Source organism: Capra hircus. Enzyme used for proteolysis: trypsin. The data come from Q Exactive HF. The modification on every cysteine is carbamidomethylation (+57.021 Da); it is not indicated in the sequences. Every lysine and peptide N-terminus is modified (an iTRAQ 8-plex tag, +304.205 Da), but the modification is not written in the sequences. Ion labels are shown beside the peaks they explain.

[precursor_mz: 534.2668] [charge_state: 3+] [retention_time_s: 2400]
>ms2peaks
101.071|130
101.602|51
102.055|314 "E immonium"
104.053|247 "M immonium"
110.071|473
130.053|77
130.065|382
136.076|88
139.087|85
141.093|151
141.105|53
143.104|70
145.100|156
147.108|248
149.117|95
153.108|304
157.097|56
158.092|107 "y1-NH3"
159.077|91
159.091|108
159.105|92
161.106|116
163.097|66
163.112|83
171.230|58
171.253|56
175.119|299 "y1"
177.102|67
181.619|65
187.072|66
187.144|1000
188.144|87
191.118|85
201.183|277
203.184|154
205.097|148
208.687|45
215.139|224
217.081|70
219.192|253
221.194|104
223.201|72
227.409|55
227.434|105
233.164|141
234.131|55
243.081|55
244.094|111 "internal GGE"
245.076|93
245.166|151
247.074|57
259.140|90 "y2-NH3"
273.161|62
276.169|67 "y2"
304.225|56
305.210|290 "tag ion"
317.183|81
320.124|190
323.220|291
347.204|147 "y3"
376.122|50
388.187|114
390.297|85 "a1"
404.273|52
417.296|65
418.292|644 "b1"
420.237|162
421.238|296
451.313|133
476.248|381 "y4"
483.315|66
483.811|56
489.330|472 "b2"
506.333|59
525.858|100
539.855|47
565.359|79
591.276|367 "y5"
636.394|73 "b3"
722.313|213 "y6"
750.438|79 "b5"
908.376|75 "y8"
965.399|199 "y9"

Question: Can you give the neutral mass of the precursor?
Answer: The calculation (m/z − 1.00728) × 3 returns 1599.779 Da.

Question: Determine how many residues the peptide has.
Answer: It has 12 residues.

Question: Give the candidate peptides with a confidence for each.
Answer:
1. IAFGGEMDEATR, 0.99